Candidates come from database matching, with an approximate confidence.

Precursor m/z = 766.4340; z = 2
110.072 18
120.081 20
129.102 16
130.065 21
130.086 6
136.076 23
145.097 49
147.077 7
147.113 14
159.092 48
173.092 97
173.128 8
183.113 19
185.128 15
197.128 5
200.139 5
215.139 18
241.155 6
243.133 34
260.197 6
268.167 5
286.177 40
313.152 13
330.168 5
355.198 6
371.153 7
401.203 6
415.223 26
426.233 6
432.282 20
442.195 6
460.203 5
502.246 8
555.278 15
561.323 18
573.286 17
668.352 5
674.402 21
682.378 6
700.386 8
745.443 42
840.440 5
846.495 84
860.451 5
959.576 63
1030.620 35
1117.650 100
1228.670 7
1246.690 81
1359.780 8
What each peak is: nothing assigned
Hits: no reliable match

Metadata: The proteins were cleaved with trypsin. MS instrument: Q Exactive.